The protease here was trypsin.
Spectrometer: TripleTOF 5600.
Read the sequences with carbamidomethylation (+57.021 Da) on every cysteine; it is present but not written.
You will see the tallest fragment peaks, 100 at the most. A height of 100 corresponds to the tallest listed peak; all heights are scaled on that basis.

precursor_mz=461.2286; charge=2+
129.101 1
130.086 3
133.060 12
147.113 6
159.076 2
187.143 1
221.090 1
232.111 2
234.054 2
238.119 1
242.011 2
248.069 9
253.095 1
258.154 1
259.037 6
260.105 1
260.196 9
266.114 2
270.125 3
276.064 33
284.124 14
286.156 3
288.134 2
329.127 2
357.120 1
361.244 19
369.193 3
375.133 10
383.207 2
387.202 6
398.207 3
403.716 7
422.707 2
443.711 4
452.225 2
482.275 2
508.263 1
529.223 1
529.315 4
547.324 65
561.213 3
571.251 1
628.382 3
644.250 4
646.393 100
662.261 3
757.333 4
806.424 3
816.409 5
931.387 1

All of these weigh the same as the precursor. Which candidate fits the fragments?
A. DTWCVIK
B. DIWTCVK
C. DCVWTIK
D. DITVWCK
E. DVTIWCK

DCVWTIK, choice C. Matches among the b and y ions: 5 for A, 3 for B, 11 for C, 3 for D and 3 for E.

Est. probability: 99%
What each peak is: {"y(1)-H2O": 129.101, "y(1)-NH3": 130.086, "y(1)": 147.113, "int CV-CO": 232.111, "a(2)": 248.069, "int CV": 260.105, "y(2)": 260.196, "int WT-H2O": 270.125, "b(2)": 276.064, "int VW": 286.156, "int WT": 288.134, "b(3)-H2O": 357.120, "y(3)": 361.244, "int VWT-H2O": 369.193, "b(3)": 375.133, "int VWT": 387.202, "y(6)²⁺": 403.716, "precursor-H2O²⁺": 452.225, "y(4)-H2O": 529.315, "y(4)": 547.324, "b(4)": 561.213, "y(5)-H2O": 628.382, "b(5)-H2O": 644.250, "y(5)": 646.393, "b(5)": 662.261, "b(6)-H2O": 757.333, "y(6)": 806.424}